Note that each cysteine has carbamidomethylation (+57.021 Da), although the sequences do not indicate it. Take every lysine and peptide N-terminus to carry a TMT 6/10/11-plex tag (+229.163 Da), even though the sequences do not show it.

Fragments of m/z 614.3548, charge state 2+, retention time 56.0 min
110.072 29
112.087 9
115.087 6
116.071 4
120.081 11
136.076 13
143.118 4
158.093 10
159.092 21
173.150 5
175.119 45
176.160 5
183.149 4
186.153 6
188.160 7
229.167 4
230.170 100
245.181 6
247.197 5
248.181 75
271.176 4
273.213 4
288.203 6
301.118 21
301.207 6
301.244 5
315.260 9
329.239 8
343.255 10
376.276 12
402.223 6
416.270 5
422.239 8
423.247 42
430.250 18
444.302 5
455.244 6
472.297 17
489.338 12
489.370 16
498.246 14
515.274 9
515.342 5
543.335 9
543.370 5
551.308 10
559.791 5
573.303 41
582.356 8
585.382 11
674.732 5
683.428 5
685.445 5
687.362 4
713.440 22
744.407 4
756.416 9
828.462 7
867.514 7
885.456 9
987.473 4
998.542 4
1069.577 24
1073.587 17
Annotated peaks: 112.087 -> imm(R-NH3), 158.093 -> y1-NH3, 159.092 -> imm(W), 175.119 -> y1, 230.170 -> cleaved tag, 315.260 -> a1, 343.255 -> b1, 444.302 -> a2, 472.297 -> b2, 498.246 -> y4-NH3, 515.274 -> y4, 585.382 -> b3, 685.445 -> a4, 713.440 -> b4, 756.416 -> y6, 867.514 -> b6, 885.456 -> y7
Top candidate: LELQPGWR
Estimated confidence: 99%
Could also be: none
Mods: only the fixed ones
Calculated monoisotopic mass: 1226.6974 Da
Residues the ladder does not order: P5-G6

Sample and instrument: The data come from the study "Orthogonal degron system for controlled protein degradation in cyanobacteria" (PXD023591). The sample originates from Synechococcus elongatus PCC 7942 = FACHB-805. The sample: strain: PCC 7942; method: TMT labelling, nanoLC-MS/MS Q Exactive HF-X, HCD DDA; mixed conditions: uninduced, 2 h induced, 4 h induced degron system (3 replicates each). Digestion enzyme: trypsin.